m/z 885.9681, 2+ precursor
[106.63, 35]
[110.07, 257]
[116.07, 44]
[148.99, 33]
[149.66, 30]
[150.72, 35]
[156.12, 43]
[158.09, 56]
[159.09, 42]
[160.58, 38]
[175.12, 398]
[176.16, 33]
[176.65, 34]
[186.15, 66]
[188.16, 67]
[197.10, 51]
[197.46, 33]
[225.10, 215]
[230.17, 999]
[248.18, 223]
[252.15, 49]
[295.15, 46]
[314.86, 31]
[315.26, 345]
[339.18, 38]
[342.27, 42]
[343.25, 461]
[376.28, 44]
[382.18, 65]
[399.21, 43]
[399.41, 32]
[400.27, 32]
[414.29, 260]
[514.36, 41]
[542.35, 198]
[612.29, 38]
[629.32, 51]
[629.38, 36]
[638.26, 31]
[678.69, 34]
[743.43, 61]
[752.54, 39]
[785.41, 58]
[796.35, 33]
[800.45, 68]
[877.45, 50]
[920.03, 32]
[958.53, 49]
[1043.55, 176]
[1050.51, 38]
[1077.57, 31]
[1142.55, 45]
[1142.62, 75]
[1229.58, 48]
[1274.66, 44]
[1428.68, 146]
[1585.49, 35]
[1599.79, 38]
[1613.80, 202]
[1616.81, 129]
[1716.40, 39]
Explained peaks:
175.12 y1
399.21 y3
629.32 y5
785.41 y7
1142.55 y10
1229.58 y11
1428.68 y13
343.25 b1
414.29 b2
542.35 b3
629.38 b4
743.43 b5
800.45 b6
1043.55 b8
1142.62 b9
158.09 y1-NH3
295.15 y2-NH3
382.18 y3-NH3
612.29 y5-NH3
315.26 a1
514.36 a3
877.45 p-NH3++
197.10 int. SH-CO
225.10 int. SH
110.07 imm(H)
159.09 imm(W)
230.17 whole tag
Best hit: [TMT6plex]-LAQSNGWGVMVSHR 99%
PTMs: a TMT 6/10/11-plex tag on the N-terminus
Calculated monoisotopic mass: 1769.9198 Da
Matched intensity: 71%
Backbone bonds with an ion: 11 of 13
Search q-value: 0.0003
Precursor neutral mass: 1769.922 Da

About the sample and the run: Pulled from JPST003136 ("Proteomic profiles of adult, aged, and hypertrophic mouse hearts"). organism=Mus musculus. Conditions of this sample: strain: C57BL/6J; material: heart left ventricle. Digestion of the proteins employed trypsin. Precursors were fragmented using HCD; instrument: Q Exactive.